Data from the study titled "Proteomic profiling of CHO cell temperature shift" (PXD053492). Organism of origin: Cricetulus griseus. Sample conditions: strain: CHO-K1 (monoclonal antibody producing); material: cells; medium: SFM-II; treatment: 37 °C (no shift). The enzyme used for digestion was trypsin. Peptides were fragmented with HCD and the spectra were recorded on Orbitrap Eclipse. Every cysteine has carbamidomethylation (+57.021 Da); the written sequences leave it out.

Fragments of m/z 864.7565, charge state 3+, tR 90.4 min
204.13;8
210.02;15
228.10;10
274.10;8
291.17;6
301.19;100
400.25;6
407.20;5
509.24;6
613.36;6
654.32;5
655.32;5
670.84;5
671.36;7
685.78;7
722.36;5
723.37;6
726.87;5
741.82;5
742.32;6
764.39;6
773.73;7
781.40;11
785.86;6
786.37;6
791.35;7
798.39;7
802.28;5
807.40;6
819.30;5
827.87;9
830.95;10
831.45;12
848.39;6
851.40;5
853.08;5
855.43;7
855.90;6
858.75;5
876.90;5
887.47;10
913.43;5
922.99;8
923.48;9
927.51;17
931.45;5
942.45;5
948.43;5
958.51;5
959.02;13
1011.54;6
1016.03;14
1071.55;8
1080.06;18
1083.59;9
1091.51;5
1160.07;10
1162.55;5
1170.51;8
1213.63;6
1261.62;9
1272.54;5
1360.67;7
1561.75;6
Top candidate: DGTCQDAAIVGYKDSPSVWAAVPGK (confidence 90%)
PTMs: only the fixed ones
Monoisotopic mass: 2591.2326 Da
Precursor mass error: +5.8 ppm
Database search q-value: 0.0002
Protein's organism: Cricetulus griseus
Labelled peaks: 301.19 (y3), 1080.06 (y21^2+), 1016.03 (y20^2+), 831.45 (y16^2+ iso1), 781.40 (y15^2+), 830.95 (y16^2+), 887.47 (y17^2+), 1160.07 (y22^2+), 204.13 (y2), 1071.55 (y21-17^2+), 922.99 (y18^2+), 274.10 (b3), 671.36 (y13^2+), 791.35 (b15^2+), 807.40 (y23^3+), 400.25 (y4), 1213.63 (y12), 958.51 (y19^2+), 858.75 (prec-18^3+), 819.30 (b8), 802.28 (b8-17)